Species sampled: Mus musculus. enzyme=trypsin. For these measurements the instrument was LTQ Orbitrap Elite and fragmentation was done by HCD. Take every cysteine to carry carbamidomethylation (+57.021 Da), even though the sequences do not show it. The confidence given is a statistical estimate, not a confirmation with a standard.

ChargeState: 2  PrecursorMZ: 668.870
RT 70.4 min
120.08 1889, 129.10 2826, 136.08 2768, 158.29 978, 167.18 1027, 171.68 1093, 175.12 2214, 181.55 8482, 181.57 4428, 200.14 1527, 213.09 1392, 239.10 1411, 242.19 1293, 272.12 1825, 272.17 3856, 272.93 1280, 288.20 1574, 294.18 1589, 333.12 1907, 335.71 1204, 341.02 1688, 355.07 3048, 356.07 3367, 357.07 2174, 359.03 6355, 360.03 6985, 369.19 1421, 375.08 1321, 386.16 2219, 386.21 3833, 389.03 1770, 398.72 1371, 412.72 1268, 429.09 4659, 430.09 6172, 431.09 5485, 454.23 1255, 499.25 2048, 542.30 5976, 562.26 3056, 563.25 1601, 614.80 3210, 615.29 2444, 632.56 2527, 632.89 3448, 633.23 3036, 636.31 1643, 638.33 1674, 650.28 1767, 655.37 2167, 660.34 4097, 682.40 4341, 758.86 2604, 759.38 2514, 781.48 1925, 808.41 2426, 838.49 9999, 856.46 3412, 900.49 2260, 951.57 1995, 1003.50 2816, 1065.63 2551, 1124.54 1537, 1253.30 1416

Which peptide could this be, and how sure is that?
DGVNLGVTGHVLR
Chance of being right: 99%
Other candidates: -

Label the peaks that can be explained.
175.12 is y1, 272.12 is b3, 288.20 is y2, 386.16 is b4, 499.25 is b5, 682.40 is y6, 781.48 is y7, 838.49 is y8, 951.57 is y9, 1065.63 is y10

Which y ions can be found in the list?
y1, y2, y6, y7, y8, y9 and y10.

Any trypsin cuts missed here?
Missed sites: 0.

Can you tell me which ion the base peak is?
What appears at m/z 838.49 is y8, namely the last 8 residues (GVTGHVLR), charge 1+.